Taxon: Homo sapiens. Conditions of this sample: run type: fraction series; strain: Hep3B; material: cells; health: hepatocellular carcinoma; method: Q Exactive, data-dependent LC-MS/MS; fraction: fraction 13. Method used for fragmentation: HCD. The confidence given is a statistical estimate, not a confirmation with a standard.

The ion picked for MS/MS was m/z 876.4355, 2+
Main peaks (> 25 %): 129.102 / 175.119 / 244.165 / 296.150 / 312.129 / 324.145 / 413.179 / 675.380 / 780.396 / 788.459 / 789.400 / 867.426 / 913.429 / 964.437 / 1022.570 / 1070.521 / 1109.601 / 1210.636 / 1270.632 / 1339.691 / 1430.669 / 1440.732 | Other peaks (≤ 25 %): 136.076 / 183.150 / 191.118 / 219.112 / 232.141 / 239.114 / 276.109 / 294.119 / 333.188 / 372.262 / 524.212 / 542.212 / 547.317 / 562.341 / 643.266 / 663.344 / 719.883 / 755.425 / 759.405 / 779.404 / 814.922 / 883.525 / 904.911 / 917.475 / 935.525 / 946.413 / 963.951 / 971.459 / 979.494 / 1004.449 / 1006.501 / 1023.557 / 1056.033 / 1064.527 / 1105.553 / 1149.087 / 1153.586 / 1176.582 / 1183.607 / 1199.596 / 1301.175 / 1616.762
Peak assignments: 175.12 (y1 +R); 232.14 (y2 +G); 333.19 (y3 +T); 547.32 (y5 +TL); 675.38 (y6 +Q); 788.46 (y7 +L); 935.53 (y8 +F); 1022.57 (y9 +S); 1109.60 (y10 +S); 1210.64 (y11 +T); 1339.69 (y12 +E); 1440.73 (y13 +T); 789.40 (y14++ +H); 312.13 (b3 +SSH); 413.18 (b4 +T); 542.21 (b5 +E); 643.27 (b6 +T); 780.40 (y14-H2O++); 294.12 (b3-H2O); 524.21 (b5-H2O); 867.43 (precursor-H2O++); 239.11 (int HT)
Proposed peptide: SSHTETSSFLQTLTGR, 0.99
Formula: C73H118N22O28
From protein: Dedicator of cytokinesis protein 7 (DOCK7, Q96N67)